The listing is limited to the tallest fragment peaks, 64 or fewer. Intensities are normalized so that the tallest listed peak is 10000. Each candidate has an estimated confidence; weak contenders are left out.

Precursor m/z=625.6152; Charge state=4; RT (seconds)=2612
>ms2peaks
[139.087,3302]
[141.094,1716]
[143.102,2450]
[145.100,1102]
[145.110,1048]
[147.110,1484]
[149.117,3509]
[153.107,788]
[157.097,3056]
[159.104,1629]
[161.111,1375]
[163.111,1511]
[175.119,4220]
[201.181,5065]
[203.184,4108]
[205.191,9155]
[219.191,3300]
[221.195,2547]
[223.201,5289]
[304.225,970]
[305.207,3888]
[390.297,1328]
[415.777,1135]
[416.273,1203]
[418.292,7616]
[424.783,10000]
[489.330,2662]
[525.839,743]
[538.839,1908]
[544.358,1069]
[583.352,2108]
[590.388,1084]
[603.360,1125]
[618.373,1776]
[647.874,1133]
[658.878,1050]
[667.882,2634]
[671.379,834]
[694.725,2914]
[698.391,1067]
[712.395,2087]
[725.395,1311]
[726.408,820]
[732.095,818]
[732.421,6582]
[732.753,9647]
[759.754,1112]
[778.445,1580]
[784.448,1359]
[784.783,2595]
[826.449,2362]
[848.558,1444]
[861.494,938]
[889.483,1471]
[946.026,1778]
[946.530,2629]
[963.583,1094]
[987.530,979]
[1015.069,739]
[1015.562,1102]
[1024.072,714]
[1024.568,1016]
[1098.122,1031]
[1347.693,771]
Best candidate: (itraq8)-IAEK(itraq8)DEEIDQLK(itraq8)R, probability 0.99
Molecular formula: C88[13C]21H187N28[15N]3O34 | Bonds covered: 10 of 12 | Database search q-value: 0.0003 | Measured neutral mass: 2498.432 Da | Stretches of unproven order: Q10-K12
Annotated peaks: 424.783 -> y4 2+ | 418.292 -> b1 | 175.119 -> y1 | 694.725 -> y12 3+ | 489.330 -> b2 | 667.882 -> y8 2+ | 826.449 -> b9 2+ | 583.352 -> b5 2+ | 712.395 -> b7 2+ | 538.839 -> y6 2+ | 618.373 -> b3 | 848.558 -> y4 | 390.297 -> a1 | 725.395 -> y9 2+ | 416.273 -> y4-NH3 2+ | 647.874 -> b6 2+ | 603.360 -> y7 2+ | 963.583 -> y5 | 658.878 -> y8-H2O 2+ | 525.839 -> b4 2+

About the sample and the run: Source species: Sus scrofa domesticus. The sample: run type: fraction series; strain: Duroc x Landrace x Large White crossbred; material: longissimus dorsi skeletal muscle; multiplexed diets: control (1.31% lysine), lysine deficiency (0.83% lysine), lysine rescue, pooled reference; fraction: 8. The digest was prepared with trypsin. MS2 spectra: HCD, acquired on Orbitrap Fusion.